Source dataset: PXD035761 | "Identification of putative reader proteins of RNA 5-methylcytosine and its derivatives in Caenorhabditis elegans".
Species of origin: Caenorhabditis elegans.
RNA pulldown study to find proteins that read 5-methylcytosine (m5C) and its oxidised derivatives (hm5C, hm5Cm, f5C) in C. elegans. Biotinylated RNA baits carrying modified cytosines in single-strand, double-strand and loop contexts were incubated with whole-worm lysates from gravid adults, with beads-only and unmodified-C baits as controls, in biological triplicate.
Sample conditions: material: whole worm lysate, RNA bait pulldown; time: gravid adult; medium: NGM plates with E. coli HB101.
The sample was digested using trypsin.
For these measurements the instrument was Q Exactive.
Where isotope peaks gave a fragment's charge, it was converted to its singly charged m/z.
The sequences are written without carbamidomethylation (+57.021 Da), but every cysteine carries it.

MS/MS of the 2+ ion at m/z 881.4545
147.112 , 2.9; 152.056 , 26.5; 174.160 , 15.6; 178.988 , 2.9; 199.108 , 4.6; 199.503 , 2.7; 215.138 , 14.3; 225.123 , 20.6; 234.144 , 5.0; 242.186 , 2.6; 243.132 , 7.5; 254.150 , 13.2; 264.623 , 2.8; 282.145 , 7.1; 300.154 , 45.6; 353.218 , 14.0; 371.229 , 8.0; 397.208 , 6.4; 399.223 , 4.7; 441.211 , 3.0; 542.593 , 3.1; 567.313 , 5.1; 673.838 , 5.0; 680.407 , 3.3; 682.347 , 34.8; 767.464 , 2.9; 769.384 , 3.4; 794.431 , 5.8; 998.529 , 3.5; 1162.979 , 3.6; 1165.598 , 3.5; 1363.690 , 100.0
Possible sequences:
1. ELGVPTGNAENIGIYSK (confident, 99%)
PTMs: none; Precursor mass error: -0.0 ppm; Matched intensity: 78%; Cleavages seen: 10 of 16; Protein's organism: Caenorhabditis elegans
Fragment ions:
147.112,y1+
199.108,int PT
215.138,a2+
225.123,b2-H2O+
234.144,y2+
243.132,b2+
254.150,int GVP
282.145,b3-H2O+
300.154,b3+
371.229,a4+
397.208,y3+
399.223,b4+
441.211,int PTGNA
567.313,y5+
673.838,y13-NH3++
680.407,y6+
682.347,y13++
794.431,y7+
1165.598,y11+
1363.690,y13+